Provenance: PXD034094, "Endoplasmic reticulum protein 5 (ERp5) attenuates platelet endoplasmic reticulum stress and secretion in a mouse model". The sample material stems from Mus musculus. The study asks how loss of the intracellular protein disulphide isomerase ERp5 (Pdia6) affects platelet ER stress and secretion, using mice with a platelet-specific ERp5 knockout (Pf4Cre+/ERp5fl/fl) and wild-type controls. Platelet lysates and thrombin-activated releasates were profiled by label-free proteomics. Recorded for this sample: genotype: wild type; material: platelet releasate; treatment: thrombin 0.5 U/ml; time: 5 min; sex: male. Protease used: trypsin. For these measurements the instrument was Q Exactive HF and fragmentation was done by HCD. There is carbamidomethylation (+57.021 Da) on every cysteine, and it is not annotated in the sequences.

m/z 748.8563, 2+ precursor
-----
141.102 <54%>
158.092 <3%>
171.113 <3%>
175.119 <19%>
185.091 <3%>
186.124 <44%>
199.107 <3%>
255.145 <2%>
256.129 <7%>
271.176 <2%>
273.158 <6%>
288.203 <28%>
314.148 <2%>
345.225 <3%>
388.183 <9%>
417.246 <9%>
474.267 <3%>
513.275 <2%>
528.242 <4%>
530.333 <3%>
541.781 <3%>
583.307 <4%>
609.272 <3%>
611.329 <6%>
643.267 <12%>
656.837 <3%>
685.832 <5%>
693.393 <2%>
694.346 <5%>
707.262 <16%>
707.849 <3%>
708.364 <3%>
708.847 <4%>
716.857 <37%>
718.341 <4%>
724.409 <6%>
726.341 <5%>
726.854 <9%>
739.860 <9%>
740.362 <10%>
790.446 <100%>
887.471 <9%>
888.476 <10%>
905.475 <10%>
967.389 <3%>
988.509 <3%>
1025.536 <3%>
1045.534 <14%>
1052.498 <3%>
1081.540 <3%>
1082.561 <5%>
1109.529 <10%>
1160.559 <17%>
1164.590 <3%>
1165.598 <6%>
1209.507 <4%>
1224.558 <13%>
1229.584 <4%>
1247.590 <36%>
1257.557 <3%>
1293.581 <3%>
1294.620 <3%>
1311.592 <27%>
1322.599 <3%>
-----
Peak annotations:
ion	m/z
y1	175.119
y2	288.203
y3	417.246
y4	530.333
y5	693.393
y6	790.446
y7	905.475
y8	1052.498
y9	1109.529
y10	1224.558
y11	1311.592
b2	186.124
b3	273.158
b4	388.183
b7	707.262
b9	967.389
b11	1209.507
b12	1322.599
y1-NH3	158.092
y2-NH3	271.176
y7-H2O	887.471
y8-CH4SO	988.509
y9-CH4SO	1045.534
y10-CH4SO	1160.559
y11-CH4SO	1247.590
y11-H2O	1293.581
b3-H2O	255.145
b3-NH3	256.129
b6-CH4SO	528.242
b7-CH4SO	643.267
precursor-CH4SO 2+	716.857
precursor-H2O 2+	739.860
precursor-H2O 2+ isotope	740.362
Proposed sequence: GKSDGM[+15.9949]DPYIELR
Confidence: near certain, 99%
Modified residues: oxidation on M6 | Formula: C63H101N17O23S | Error: +0.2 ppm | Explained intensity: 73% | Cleavages seen: 11 of 12 | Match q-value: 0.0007 | From protein: Chemokine subfamily B Cys-X-Cys (Ppbp, Q9EQI5) | Protein positions: 39-51 | Taxon: Mus musculus | Neutral mass: 1495.698 Da